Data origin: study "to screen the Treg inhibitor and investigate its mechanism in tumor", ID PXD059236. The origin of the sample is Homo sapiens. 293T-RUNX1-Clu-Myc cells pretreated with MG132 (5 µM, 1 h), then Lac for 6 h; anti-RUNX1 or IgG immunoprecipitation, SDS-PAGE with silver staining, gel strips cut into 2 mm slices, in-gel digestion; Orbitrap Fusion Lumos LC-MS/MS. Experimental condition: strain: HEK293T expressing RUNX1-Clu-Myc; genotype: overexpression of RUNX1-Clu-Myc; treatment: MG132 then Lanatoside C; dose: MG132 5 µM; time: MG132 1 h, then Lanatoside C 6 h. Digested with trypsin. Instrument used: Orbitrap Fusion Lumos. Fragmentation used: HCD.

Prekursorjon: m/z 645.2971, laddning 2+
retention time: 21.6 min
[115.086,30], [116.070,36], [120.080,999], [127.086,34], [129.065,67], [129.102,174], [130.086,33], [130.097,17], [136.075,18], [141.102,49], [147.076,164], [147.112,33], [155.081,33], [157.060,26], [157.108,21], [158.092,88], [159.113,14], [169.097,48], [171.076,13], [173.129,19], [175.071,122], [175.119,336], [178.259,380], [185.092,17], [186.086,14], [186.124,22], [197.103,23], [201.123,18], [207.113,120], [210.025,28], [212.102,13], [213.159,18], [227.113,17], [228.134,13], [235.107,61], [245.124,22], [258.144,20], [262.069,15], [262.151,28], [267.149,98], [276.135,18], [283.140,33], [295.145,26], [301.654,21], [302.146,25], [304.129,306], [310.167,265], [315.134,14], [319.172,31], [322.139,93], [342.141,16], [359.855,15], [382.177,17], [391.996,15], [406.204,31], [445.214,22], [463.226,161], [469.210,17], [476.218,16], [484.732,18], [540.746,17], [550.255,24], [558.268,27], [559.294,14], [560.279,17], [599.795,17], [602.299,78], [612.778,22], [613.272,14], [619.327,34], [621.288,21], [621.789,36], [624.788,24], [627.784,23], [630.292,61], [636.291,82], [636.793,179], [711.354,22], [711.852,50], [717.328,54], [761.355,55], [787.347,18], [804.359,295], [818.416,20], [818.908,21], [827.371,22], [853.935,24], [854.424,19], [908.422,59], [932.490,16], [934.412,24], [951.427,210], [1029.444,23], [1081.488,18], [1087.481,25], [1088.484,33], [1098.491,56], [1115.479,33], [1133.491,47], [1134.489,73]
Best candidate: SSFFSDRGSGSR, probability 99%
Chemical formula: C53H80N18O20
Monoisotopic mass: 1288.5796 Da
Precursor error: +0.0 ppm
Intensity explained: 64%
Bond coverage: 9 of 11
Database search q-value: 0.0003
Source protein: ATP-dependent RNA helicase DDX3X (DDX3X, O00571)
Taxon: Homo sapiens
Measured neutral mass: 1288.580 Da
Residues the ladder does not order: S5-D6
Identified fragments: 175.119 = y1 | 262.151 = y2 | 319.172 = y3 | 406.204 = y4 | 463.226 = y5 | 619.327 = y6 | 310.167 = y6++ | 484.732 = y9++ | 558.268 = y10++ | 175.071 = b2 | 322.139 = b3 | 469.210 = b4 | 827.371 = b7 | 1115.479 = b11 | 157.108 = y1-H2O | 158.092 = y1-NH3 | 245.124 = y2-NH3 | 302.146 = y3-NH3 | 445.214 = y5-H2O | 602.299 = y6-NH3 | 301.654 = y6-NH3++ | 717.328 = y7-NH3 | 804.359 = y8-NH3 | 951.427 = y9-NH3 | 476.218 = y9-NH3++ | 1098.491 = y10-NH3 | 157.060 = b2-H2O | 304.129 = b3-H2O | 147.076 = a2 | 1087.481 = a11 | 636.291 = parent-H2O++ | 207.113 = int SF-CO | 235.107 = int SF | 267.149 = int FF-CO | 295.145 = int FF | 382.177 = int SFF | 120.080 = imm. F | 1088.484 = a11 13C